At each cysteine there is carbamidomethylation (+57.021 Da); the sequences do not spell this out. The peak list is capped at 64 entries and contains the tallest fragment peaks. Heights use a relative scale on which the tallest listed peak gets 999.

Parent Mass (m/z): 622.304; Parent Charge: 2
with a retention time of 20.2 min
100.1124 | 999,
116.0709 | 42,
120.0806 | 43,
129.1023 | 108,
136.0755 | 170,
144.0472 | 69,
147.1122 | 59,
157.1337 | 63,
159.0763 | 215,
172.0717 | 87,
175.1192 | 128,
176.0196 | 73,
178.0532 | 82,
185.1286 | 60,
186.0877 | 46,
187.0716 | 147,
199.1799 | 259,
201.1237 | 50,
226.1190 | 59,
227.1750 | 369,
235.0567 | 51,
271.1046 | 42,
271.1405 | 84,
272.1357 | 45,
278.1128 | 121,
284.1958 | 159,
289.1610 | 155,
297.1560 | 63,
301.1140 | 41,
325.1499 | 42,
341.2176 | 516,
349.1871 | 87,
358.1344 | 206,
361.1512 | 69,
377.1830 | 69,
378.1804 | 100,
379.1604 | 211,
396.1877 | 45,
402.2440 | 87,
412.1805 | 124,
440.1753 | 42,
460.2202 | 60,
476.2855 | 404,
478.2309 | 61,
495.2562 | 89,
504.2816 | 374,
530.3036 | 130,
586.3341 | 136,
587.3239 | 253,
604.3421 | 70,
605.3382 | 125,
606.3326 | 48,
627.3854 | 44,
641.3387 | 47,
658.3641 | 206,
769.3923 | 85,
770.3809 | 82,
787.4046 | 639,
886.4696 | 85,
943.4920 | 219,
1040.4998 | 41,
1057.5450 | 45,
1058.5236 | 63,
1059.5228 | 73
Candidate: DANGVEQQINR
Estimated probability: 99%
Monoisotopic mass: 1242.5953 Da | Share of listed intensity explained: 31% | Bond coverage: 9 of 10 | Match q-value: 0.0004
Fragment annotation:
100.1124 | 999 "unassigned",
116.0709 | 42 "unassigned",
120.0806 | 43 "unassigned",
129.1023 | 108 "unassigned",
136.0755 | 170 "unassigned",
144.0472 | 69 "unassigned",
147.1122 | 59 "unassigned",
157.1337 | 63 "unassigned",
159.0763 | 215 "a2+",
172.0717 | 87 "unassigned",
175.1192 | 128 "y1+",
176.0196 | 73 "unassigned",
178.0532 | 82 "unassigned",
185.1286 | 60 "unassigned",
186.0877 | 46 "unassigned",
187.0716 | 147 "b2+",
199.1799 | 259 "unassigned",
201.1237 | 50 "unassigned",
226.1190 | 59 "unassigned",
227.1750 | 369 "unassigned",
235.0567 | 51 "unassigned",
271.1046 | 42 "unassigned",
271.1405 | 84 "NGV internal",
272.1357 | 45 "y2-NH3+",
278.1128 | 121 "unassigned",
284.1958 | 159 "unassigned",
289.1610 | 155 "y2+",
297.1560 | 63 "unassigned",
301.1140 | 41 "b3+",
325.1499 | 42 "unassigned",
341.2176 | 516 "unassigned",
349.1871 | 87 "unassigned",
358.1344 | 206 "b4+",
361.1512 | 69 "unassigned",
377.1830 | 69 "unassigned",
378.1804 | 100 "unassigned",
379.1604 | 211 "unassigned",
396.1877 | 45 "unassigned",
402.2440 | 87 "y3+",
412.1805 | 124 "unassigned",
440.1753 | 42 "b5-NH3+",
460.2202 | 60 "unassigned",
476.2855 | 404 "unassigned",
478.2309 | 61 "unassigned",
495.2562 | 89 "unassigned",
504.2816 | 374 "unassigned",
530.3036 | 130 "y4+",
586.3341 | 136 "unassigned",
587.3239 | 253 "unassigned",
604.3421 | 70 "unassigned",
605.3382 | 125 "unassigned",
606.3326 | 48 "unassigned",
627.3854 | 44 "unassigned",
641.3387 | 47 "y5-NH3+",
658.3641 | 206 "y5+",
769.3923 | 85 "y6-H2O+",
770.3809 | 82 "y6-NH3+",
787.4046 | 639 "y6+",
886.4696 | 85 "y7+",
943.4920 | 219 "y8+",
1040.4998 | 41 "y9-NH3+",
1057.5450 | 45 "y9+",
1058.5236 | 63 "unassigned",
1059.5228 | 73 "unassigned"

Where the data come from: Digestion was done with trypsin. The spectra were recorded on Q Exactive.